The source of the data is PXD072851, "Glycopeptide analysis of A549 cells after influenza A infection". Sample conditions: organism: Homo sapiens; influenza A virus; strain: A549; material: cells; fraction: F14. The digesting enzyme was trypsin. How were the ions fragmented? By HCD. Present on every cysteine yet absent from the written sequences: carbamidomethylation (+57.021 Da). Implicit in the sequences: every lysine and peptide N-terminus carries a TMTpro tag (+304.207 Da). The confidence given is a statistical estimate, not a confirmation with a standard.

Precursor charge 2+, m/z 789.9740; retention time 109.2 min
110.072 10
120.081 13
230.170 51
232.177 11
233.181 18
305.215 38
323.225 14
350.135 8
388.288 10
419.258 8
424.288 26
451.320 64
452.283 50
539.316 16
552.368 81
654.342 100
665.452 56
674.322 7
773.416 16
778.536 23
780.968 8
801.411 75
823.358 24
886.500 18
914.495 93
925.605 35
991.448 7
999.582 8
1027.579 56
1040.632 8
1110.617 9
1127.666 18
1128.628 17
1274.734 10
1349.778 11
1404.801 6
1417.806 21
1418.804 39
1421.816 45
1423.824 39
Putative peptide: FSDFLLTK
Certainty: high
Could also be: -
Theoretical neutral mass: 1577.9314 Da | Species: Homo sapiens | Measured neutral mass: 1577.933 Da | Stretches of unproven order: none
Fragment matches:
m/z 451.320: y1
m/z 552.368: y2
m/z 665.452: y3
m/z 778.536: y4
m/z 925.605: y5
m/z 1040.632: y6
m/z 1127.666: y7
m/z 452.283: b1
m/z 539.316: b2
m/z 654.342: b3
m/z 801.411: b4
m/z 914.495: b5
m/z 1027.579: b6
m/z 1128.628: b7
m/z 1110.617: b7-H2O
m/z 424.288: a1
m/z 773.416: a4
m/z 886.500: a5
m/z 999.582: a6
m/z 780.968: precursor-H2O++
m/z 350.135: internal SDF
m/z 120.081: F immonium
m/z 305.215: intact tag